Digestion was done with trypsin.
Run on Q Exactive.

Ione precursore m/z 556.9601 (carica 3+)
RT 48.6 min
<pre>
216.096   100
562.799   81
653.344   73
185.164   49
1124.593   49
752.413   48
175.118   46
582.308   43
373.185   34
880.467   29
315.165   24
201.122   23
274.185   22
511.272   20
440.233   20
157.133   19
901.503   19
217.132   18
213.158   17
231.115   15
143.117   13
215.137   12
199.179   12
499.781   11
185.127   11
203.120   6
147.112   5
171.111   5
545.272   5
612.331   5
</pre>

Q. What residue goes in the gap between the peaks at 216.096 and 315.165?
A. For a gap of 99.069, the match is valine (V), with residue mass 99.068.

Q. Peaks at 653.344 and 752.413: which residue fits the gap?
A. Spacing 99.069 -> valine (V), residue mass 99.068.

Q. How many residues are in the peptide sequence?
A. The peptide is 16 residues long.

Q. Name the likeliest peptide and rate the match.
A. SQVMVPFQVAAAGAHR
Chance of being right: 99%

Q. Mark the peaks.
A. y1 175.118 | y4 440.233 | y5 511.272 | y6 582.308 | y7 653.344 | y8 752.413 | y9 880.467 | y11 1124.593 | y11 2+ 562.799 | y12 2+ 612.331 | b2 216.096 | b3 315.165 | b5 545.272 | VA-CO internal 143.117 | VA internal 171.111 | VM-CO internal 203.120 | VM internal 231.115 | PFQ internal 373.185

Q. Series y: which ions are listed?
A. y1, y4, y5, y6, y7, y8, y9, y11 and y12.

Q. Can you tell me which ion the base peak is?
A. m/z 216.096, ion b2, the first 2 residues (SQ), charge 1+.

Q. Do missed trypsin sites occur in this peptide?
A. No site was missed.